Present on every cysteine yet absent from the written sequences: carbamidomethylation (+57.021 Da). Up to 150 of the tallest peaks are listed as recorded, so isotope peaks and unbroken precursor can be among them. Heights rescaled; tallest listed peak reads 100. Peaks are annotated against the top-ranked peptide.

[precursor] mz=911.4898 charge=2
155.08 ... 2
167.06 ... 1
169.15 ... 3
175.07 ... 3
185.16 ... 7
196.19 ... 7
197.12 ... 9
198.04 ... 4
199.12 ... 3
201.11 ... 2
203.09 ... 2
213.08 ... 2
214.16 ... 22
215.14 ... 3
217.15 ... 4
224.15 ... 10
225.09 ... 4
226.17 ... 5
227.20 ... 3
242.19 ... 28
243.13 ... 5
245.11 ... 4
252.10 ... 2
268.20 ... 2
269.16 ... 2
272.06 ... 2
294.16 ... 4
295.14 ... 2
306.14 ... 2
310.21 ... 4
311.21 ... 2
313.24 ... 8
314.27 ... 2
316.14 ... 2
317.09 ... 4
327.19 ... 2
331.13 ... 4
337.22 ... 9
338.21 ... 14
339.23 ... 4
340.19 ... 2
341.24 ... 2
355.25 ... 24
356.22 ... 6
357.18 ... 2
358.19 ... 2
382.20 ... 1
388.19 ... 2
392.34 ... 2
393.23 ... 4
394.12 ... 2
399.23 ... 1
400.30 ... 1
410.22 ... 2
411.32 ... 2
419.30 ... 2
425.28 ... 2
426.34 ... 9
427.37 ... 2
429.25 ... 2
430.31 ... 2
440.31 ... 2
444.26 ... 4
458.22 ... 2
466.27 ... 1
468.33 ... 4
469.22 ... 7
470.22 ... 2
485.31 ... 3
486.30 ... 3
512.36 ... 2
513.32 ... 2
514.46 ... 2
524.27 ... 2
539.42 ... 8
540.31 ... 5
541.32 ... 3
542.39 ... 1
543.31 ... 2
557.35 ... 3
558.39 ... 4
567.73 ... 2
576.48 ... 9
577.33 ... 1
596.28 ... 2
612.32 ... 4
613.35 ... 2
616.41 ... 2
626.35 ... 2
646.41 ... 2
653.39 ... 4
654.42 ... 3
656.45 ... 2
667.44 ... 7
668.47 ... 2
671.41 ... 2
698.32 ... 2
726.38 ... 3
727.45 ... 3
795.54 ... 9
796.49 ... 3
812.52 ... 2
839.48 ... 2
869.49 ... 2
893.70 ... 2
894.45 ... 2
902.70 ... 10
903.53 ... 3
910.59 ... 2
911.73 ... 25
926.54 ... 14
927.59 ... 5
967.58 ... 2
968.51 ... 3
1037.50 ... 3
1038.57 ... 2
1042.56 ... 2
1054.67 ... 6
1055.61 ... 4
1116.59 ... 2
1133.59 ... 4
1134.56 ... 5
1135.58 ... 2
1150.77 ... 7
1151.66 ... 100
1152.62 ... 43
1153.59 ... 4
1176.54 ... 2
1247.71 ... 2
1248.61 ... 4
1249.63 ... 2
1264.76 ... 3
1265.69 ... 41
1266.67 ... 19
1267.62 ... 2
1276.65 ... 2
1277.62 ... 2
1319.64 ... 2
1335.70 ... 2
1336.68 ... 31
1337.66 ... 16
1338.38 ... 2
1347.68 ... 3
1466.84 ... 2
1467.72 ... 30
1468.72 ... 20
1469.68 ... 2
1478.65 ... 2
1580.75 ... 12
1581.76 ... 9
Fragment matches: 185.16 -> y_1, 313.24 -> y_2, 426.34 -> y_3, 667.44 -> y_5, 795.54 -> y_6, 926.54 -> y_7, 1054.67 -> y_8, 1151.66 -> y_9, 576.48 -> y_9²⁺, 1265.69 -> y_10, 1336.68 -> y_11, 1467.72 -> y_12, 1580.75 -> y_13, 242.19 -> b_2, 355.25 -> b_3, 486.30 -> b_4, 557.35 -> b_5, 1037.50 -> y_8-NH3, 1133.59 -> y_9-H2O, 1134.56 -> y_9-NH3, 1247.71 -> y_10-H2O, 1248.61 -> y_10-NH3, 224.15 -> b_2-H2O, 337.22 -> b_3-H2O, 338.21 -> b_3-NH3, 468.33 -> b_4-H2O, 469.22 -> b_4-NH3, 653.39 -> b_6-H2O, 214.16 -> a_2, 327.19 -> a_3, 458.22 -> a_4, 902.70 -> prec-H2O²⁺, 356.22 -> b_3 13C, 427.37 -> y_3 13C, 470.22 -> b_4-NH3 13C, 668.47 -> y_5 13C, 796.49 -> y_6 13C, 927.59 -> y_7 13C, 1038.57 -> y_8-NH3 13C, 1055.61 -> y_8 13C, 1135.58 -> y_9-NH3 13C, 1152.62 -> y_9 13C, 1249.63 -> y_10-NH3 13C, 1337.66 -> y_11 13C, 1468.72 -> y_12 13C, 1581.76 -> y_13 13C
Shortlist: {"QLIMANPQMQQLIQR[+10.0083]": "firm, 99%"}
Chemical formula: C71[13C]6H134N20[15N]4O22S2; Theoretical neutral mass: 1820.9629 Da; Explained intensity: 65%; Bonds covered: 12 of 14; Measured neutral mass: 1820.965 Da; Residues the ladder does not order: Q1-L2, Q11-L12

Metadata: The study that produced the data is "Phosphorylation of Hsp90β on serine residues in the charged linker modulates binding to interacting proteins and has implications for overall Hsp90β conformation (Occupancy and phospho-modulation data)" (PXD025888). Organism(s): Homo sapiens. The data come from Orbitrap Fusion. Fragment m/z values are accurate only to about 0.5.